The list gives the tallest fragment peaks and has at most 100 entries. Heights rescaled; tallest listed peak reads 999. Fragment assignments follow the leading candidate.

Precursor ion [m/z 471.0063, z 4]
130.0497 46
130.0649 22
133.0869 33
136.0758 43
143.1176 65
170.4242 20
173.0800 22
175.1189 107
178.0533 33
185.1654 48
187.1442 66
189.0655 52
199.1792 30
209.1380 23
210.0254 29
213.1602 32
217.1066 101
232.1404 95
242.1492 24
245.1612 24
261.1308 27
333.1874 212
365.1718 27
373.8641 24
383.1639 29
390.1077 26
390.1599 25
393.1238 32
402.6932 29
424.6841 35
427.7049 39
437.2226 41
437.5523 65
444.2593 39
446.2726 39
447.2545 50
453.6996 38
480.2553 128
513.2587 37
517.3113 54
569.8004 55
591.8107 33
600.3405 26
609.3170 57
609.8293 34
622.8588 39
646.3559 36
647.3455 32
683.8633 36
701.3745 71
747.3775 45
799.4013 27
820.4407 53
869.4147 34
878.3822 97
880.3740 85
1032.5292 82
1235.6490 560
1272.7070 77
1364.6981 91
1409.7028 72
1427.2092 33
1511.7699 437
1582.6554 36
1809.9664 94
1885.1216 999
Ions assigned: 175.1189 -> y1 +R, 232.1404 -> y2 +G, 333.1874 -> y3 +T, 480.2553 -> y4 +F, 869.4147 -> y7 +PYE, 513.2587 -> y8++ +R, 569.8004 -> y9++ +I, 1235.6490 -> y10 +P, 1364.6981 -> y11 +E, 1511.7699 -> y12 +F, 820.4407 -> y13++ +K, 1809.9664 -> y15 +GI, 242.1492 -> b3 +AGI, 517.3113 -> b5 +KF, 646.3559 -> b6 +E, 1272.7070 -> b11, 701.3745 -> b12++ +E, 609.3170 -> y10-H2O++, 747.3775 -> y12-H2O++, 446.2726 -> int. GIKF, 136.0758 -> Imm-Y
Top candidate: AGIKFEPIRPYEFTGR
Reliability: 0.99
Elemental formula: C88H133N23O23 | Theoretical neutral mass: 1879.9945 Da | Precursor error: +0.9 ppm | Matched intensity: 46% | Cleavages seen: 13 of 15 | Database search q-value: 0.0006 | Precursor neutral mass: 1879.996 Da | Residues the ladder does not order: G2-I3, P10-Y11

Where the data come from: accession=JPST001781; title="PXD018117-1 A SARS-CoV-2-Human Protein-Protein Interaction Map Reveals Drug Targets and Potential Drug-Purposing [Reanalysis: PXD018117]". Protease used: trypsin. The peptides were measured on Q Exactive Plus.